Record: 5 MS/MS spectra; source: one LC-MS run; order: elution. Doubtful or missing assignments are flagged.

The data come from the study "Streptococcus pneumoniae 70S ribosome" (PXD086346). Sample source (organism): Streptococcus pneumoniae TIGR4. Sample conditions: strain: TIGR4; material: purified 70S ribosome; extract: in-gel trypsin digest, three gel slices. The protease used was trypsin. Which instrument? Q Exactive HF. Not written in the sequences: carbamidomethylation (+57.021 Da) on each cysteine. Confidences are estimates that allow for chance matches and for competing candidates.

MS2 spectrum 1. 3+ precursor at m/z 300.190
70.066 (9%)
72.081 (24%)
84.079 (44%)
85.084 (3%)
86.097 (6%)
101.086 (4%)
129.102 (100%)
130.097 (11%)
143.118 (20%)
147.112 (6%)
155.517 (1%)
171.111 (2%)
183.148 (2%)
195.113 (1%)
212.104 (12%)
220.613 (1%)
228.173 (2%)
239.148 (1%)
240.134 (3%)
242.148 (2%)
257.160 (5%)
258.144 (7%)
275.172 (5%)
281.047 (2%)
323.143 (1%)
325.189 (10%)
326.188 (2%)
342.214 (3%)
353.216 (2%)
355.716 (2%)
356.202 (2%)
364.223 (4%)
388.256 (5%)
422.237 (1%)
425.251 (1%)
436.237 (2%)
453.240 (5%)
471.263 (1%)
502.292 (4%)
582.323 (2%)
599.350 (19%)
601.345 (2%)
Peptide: no reliable match
Precursor neutral mass: 897.548 Da

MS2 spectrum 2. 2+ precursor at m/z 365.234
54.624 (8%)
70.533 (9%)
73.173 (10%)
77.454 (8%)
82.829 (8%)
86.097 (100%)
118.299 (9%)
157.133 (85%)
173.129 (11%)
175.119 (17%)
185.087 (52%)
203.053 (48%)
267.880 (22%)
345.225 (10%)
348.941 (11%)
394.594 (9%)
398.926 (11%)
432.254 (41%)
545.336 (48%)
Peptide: ALLSIGR [very likely]
Calculated monoisotopic mass: 728.4545 Da; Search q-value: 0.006; Protein's organism: Streptococcus pneumoniae; Precursor neutral mass: 728.453 Da
Peaks accounted for: 175.119: y1, 345.225: y3, 432.254: y4, 545.336: y5, 157.133: a2, 86.097: immonium L/I

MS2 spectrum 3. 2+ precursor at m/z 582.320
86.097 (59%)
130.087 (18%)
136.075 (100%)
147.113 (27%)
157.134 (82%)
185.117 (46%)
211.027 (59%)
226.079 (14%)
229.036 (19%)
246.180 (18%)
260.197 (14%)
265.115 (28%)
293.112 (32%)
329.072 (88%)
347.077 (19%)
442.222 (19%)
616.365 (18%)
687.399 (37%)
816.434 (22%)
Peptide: ALYEAGVDVVK [very likely]
Calculated monoisotopic mass: 1162.6234 Da; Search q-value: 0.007; Protein's organism: Streptococcus pneumoniae; Precursor neutral mass: 1162.625 Da
Peaks accounted for: 147.113: y1, 246.180: y2, 616.365: y6, 687.399: y7, 816.434: y8, 130.087: y1-NH3, 157.134: a2, 265.115: YE-CO internal, 293.112: YE internal, 86.097: immonium L/I, 136.075: immonium Y

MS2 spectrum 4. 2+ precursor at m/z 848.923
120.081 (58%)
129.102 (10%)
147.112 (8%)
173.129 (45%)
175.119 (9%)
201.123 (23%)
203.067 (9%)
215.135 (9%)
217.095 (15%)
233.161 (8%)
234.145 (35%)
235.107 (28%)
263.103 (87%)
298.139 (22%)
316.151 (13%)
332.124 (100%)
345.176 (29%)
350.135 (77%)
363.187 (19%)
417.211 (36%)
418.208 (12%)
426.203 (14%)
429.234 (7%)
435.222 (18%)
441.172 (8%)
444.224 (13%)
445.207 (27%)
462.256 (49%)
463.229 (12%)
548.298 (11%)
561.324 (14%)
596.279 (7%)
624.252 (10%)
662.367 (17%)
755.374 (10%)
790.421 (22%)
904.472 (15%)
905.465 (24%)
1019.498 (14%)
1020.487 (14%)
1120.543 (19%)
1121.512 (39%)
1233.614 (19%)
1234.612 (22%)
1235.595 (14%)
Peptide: not identified
Precursor neutral mass: 1695.831 Da
Several fragments fit a peptide of similar m/z: FDSILTDNGATVVESK, charge 2, m/z 848.43; its peaks: 147.112: y1, 234.145: y2, 263.103: b2, 350.135: b3, 363.187: y3, 462.256: y4, 561.324: y5, 662.367: y6, 904.472: y9, 1019.498: y10, 1120.543: y11

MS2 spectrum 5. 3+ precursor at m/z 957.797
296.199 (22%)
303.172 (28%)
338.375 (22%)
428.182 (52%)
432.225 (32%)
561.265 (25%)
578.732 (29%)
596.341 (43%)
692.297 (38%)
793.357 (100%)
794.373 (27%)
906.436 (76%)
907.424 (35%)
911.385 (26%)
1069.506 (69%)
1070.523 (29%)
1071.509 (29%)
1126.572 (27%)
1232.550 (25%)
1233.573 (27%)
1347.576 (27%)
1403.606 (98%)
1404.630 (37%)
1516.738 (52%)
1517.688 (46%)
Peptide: unassigned
Precursor neutral mass: 2870.369 Da